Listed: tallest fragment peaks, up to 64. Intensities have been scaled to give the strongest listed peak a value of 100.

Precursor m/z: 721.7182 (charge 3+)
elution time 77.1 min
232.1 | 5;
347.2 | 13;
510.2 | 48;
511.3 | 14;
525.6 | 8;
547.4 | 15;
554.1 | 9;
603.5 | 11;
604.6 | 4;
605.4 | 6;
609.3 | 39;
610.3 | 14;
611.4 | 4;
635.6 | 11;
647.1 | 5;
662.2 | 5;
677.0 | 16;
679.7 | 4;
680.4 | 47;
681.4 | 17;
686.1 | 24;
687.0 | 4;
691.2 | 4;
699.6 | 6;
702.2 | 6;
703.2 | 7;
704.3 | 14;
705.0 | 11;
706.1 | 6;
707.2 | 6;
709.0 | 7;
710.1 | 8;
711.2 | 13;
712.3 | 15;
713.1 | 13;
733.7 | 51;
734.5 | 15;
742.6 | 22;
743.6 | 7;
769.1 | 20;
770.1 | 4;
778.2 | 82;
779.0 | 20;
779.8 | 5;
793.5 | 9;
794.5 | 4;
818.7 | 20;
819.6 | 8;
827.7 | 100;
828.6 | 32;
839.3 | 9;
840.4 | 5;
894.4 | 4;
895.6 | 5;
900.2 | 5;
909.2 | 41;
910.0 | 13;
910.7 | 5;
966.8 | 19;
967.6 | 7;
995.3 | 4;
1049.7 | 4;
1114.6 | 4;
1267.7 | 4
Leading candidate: RSTIFPSFIGYTIAVYDGR
How sure: 99%
Could also be: none in contention
Mods: none | Formula: C101H151N25O28 | Theoretical neutral mass: 2162.1160 Da | Error: +7.7 ppm | Cleavages seen: 10 of 18 | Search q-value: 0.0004 | Organism: Streptococcus agalactiae | Measured neutral mass: 2162.133 Da | Order taken from the database: R1-F5, P6-I9, G18-R19
Annotation:
232.1  y2
347.2  y3
510.2  y4
609.3  y5
680.4  y6
793.5  y7
894.4  y8
1114.6  y10
605.4  b5
1049.7  b9
525.6  b9^2
554.1  b10^2
635.6  b11^2
686.1  b12^2
742.6  b13^2
778.2  b14^2
827.7  b15^2
909.2  b16^2
966.8  b17^2
677.0  b12-H2O^2
733.7  b13-H2O^2
769.1  b14-H2O^2
818.7  b15-H2O^2
900.2  b16-H2O^2
511.3  y4 13C
610.3  y5 13C
681.4  y6 13C
794.5  y7 13C

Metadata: Species in the dataset: Streptococcus agalactiae FSL S3-026 and Streptococcus dysgalactiae subsp. equisimilis SK1249. The study examines how the multidomain architecture of the Streptococcus dysgalactiae phage endolysin PlySK1249 (amidase, LysM binding and CHAP endopeptidase domains) contributes to lysis and how host cell wall proteases cleave it. LC-MS/MS was used for three purposes: peptidoglycan digests from the full enzyme and truncated constructs, gel bands of proteolysed endolysin, and size-exclusion fractions of a cell wall protein extract, to identify the proteases. Protease: trypsin. Fragment tolerance: 0.5 m/z.